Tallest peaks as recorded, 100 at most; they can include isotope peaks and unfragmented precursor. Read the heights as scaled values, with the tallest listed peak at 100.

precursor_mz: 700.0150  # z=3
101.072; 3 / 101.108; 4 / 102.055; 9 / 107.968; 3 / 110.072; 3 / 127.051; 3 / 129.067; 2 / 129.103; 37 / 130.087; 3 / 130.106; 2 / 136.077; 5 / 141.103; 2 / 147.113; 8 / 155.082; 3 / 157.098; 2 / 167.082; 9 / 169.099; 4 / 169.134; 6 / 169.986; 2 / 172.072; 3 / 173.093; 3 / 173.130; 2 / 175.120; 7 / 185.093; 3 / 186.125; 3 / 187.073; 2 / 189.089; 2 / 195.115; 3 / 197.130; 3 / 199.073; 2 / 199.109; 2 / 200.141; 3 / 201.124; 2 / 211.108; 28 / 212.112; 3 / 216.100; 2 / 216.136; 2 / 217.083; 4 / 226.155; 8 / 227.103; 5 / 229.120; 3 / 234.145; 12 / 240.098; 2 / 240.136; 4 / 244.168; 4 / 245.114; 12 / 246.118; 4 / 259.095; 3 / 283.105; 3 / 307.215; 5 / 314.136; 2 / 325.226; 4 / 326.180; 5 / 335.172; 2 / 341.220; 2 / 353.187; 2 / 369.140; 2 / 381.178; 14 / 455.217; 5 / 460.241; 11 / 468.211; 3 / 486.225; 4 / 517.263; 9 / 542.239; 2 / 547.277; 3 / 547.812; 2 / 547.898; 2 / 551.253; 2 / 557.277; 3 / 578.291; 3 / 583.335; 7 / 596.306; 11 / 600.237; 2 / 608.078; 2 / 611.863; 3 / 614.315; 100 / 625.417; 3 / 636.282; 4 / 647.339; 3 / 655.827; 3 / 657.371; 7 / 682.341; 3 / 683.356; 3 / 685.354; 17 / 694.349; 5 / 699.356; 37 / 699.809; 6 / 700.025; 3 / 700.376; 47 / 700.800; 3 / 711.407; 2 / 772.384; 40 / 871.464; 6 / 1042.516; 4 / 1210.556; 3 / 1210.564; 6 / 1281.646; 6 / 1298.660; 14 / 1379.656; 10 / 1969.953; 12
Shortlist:
  KPVEEKSEEGNVSAPGPESK: firm
Modifications: none; Chemical formula: C88H144N24O35; Calculated mass: 2097.0226 Da; Backbone bonds with an ion: 14 of 19; Protein match: Histone-lysine N-methyltransferase 2A (KMT2A, Q03164); Position in protein: 1265-1284; Neutral mass: 2097.023 Da; Order not shown by the fragments: E4-K6, S7-E9, P17-E18
Matched peaks: {"101.108": "a1", "102.055": "imm. E", "129.103": "y1-H2O", "130.087": "y1-NH3", "130.106": "y1-H2O isotope", "141.103": "internal-AP-CO", "147.113": "y1", "155.082": "internal-PG", "169.099": "internal-AP", "169.134": "internal-PV-CO", "172.072": "internal-GN", "173.093": "y3-H2O(2+)", "187.073": "internal-EG", "189.089": "internal-SE-CO", "197.130": "internal-PV", "199.073": "internal-SE-H2O", "199.109": "internal-PE-CO", "201.124": "internal-VE-CO", "211.108": "internal-VE-H2O", "212.112": "internal-VE-H2O isotope", "216.136": "y2-H2O", "217.083": "internal-SE", "226.155": "b2", "227.103": "internal-PE", "229.120": "internal-VE", "234.145": "y2", "259.095": "internal-EE", "307.215": "b3-H2O", "314.136": "internal-PES", "325.226": "b3", "381.178": "internal-PGPE", "455.217": "internal-PVEE", "460.241": "y4", "468.211": "internal-PGPES", "517.263": "y5", "557.277": "b10(2+)", "596.306": "y6-H2O", "614.315": "y6", "685.354": "y7", "694.349": "parent-NH3(3+)", "711.407": "b6", "772.384": "y8", "871.464": "y9", "1042.516": "y11", "1210.556": "b11-NH3", "1969.953": "y19"}

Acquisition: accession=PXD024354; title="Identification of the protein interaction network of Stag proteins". The specimen is from Homo sapiens. Sample details: strain: HCT116 RAD21-mAID-mClover OsTIR1; material: chromatin-bound protein immunoprecipitate. The enzyme used for digestion was trypsin. Note that the instrument was Q Exactive. Where isotope peaks gave a fragment's charge, it was converted to its singly charged m/z.